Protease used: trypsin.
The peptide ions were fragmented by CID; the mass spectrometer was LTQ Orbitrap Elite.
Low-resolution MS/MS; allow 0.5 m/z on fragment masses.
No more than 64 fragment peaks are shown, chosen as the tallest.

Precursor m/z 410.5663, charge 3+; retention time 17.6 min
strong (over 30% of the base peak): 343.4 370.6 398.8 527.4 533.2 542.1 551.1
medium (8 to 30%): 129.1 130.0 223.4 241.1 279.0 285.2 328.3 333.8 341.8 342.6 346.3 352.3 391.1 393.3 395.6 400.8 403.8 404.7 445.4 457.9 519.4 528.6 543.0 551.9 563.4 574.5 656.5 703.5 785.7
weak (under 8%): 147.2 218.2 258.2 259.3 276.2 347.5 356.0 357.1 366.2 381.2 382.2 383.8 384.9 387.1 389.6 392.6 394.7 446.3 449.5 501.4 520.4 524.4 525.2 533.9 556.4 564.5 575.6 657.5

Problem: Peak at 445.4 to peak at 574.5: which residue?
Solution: A residue mass of 129.0, that of glutamate (E), matches the observed gap of 129.1.

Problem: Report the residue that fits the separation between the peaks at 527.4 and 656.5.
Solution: They sit 129.1 apart, and that matches glutamate (E) (residue mass 129.0).

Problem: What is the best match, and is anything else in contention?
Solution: RQLEEEVKAK
Chance of being right: 99%

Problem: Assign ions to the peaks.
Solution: 147.2 (y1) | 218.2 (y2) | 223.4 (y4++) | 285.2 (b2) | 328.3 (y3-H2O) | 343.4 (y6-H2O++) | 346.3 (y3) | 352.3 (y6++) | 393.3 (b6++) | 404.7 (parent-H2O+++) | 445.4 (y4) | 446.3 (y4 iso1) | 527.4 (b4) | 528.6 (b4 iso1) | 556.4 (y5-H2O) | 574.5 (y5) | 575.6 (y5 iso1) | 656.5 (b5) | 657.5 (b5 iso1) | 703.5 (y6)